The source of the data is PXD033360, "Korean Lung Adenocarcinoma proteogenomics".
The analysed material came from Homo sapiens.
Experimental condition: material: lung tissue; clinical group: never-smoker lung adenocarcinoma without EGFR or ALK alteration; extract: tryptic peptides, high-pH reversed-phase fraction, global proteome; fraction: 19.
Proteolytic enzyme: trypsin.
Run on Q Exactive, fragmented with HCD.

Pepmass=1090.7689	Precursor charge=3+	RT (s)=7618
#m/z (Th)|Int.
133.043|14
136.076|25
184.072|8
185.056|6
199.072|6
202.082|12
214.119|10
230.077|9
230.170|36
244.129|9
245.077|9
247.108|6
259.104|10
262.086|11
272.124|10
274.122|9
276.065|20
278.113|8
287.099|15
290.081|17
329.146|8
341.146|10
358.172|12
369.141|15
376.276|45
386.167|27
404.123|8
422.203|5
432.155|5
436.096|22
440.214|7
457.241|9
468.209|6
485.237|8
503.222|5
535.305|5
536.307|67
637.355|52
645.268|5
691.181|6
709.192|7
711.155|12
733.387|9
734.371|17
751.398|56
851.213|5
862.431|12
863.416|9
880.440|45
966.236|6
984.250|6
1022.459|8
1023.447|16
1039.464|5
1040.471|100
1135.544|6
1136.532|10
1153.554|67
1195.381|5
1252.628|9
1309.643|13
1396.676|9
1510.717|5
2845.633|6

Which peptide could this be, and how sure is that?
- VNDGVC(cam)DC(cam)C(cam)DGTDEYNSGVIC(cam)ENTC(cam)K(tmt) [99%]

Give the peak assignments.
y1 (376.276); y2 (536.307); y3 (637.355); y4 (751.398); y5 (880.440); y6 (1040.471); y7 (1153.554); y8 (1252.628); y9 (1309.643); y10 (1396.676); y11 (1510.717); b2 (214.119); b3 (329.146); b4 (386.167); b5 (485.237); b6 (645.268); b10 (1195.381); y4-H2O (733.387); y4-NH3 (734.371); y5-H2O (862.431); y5-NH3 (863.416); y6-H2O (1022.459); y6-NH3 (1023.447); y7-H2O (1135.544); y7-NH3 (1136.532); b4-NH3 (369.141); b5-NH3 (468.209); a4 (358.172); a5 (457.241); int NS-H2O (184.072); int NS (202.082); int ND (230.077); int SGV (244.129); int DE (245.077); int NSG (259.104); int TC(cam) (262.086); int DGV (272.124); int IC(cam) (274.122); int C(cam)D (276.065); int YN (278.113); int NDG (287.099); int C(cam)E (290.081); int C(cam)EN (404.123); int DGVC(cam) (432.155); int C(cam)DC(cam) (436.096); imm C(cam) (133.043); imm Y (136.076); whole tag (230.170)

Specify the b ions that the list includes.
b2, b3, b4, b5, b6 and b10.